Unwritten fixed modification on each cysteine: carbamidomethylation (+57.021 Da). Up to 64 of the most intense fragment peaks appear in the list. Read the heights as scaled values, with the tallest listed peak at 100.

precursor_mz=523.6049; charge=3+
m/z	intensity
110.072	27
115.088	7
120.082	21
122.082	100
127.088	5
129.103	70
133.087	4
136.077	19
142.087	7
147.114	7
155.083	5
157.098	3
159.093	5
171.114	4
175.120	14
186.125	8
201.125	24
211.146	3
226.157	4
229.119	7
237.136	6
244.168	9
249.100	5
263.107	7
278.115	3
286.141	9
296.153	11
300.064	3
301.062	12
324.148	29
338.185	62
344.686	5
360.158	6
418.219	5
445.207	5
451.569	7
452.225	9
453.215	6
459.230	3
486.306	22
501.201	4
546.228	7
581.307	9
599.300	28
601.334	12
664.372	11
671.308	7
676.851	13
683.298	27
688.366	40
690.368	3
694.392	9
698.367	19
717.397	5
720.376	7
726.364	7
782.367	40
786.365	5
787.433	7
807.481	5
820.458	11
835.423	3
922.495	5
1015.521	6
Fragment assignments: 147.114 is y1 +K, 244.168 is y2 +P, 486.306 is y5 +GGK, 601.334 is y6 +D, 688.366 is y7 +S, 344.686 is y7^2, 787.433 is y8 +V, 324.148 is b2 +HW, 683.298 is b5 +PFD, 782.367 is b6 +V, 129.103 is y1-18, 226.157 is y2-18, 296.153 is a2, 360.158 is internal PFD, 459.230 is internal PFDV, 110.072 is imm H, 120.082 is imm F, 159.093 is imm W
Call: HWPFDVVSDGGKPK 99%
Mass error: +9.3 ppm
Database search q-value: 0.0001
Protein: Heat shock 70 kDa protein cognate 4 (8027107, B7PAR6)
Location: 89-102
Organism: Ixodes scapularis
Order not shown by the fragments: H1-W2, P3-D5, G10-K12
Probably co-isolated: KSPGFEDILKDYR, charge 3, m/z 523.28; its peaks: 175.120 is y1, 338.185 is y2, 453.215 is y3, 581.307 is y4, 694.392 is y5, 807.481 is y6

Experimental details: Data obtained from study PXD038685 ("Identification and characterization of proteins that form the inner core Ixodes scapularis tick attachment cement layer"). Species listed for the study: Ixodes scapularis and Oryctolagus cuniculus. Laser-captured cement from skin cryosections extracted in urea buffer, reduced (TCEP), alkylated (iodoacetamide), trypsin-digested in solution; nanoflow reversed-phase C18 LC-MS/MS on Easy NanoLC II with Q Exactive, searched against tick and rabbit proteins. Sample conditions: extract: urea protein extract, trypsin digest. Protease: trypsin. Mass spectrometer used: Q Exactive HF.